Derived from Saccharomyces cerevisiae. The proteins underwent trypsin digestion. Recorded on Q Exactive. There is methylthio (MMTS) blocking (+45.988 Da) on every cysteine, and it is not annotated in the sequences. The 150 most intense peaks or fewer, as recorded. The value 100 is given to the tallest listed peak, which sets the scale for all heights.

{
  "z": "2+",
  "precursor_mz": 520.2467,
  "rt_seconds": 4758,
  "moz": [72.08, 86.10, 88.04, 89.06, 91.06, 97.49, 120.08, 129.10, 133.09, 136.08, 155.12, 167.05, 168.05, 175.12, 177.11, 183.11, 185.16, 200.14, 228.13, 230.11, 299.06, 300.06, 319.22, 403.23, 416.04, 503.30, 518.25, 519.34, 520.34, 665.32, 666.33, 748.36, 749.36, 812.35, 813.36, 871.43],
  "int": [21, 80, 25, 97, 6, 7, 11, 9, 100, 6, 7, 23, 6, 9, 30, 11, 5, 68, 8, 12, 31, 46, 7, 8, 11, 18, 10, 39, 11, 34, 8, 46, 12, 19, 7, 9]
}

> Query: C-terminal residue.
Arginine [R].

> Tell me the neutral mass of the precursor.
M = (m/z − 1.00728) × 2 = 1038.479 Da.

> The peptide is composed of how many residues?
Its length is 8 residues.

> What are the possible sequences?
* NIM[+15.9949]FDVER [99%]

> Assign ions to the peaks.
86.10 is imm. L/I; 200.14 is a2; 665.32 is y5; 88.04 is imm. D; 72.08 is imm. V; 812.35 is y6; 120.08 is imm. F; 518.25 is y4; 175.12 is y1; 403.23 is y3; 666.33 is y5 iso1; 228.13 is b2; 813.36 is y6 iso1

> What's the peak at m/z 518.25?
The peak at m/z 518.25 is assigned to y4, which represents the last 4 residues (DVER), charge 1+.

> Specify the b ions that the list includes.
b2.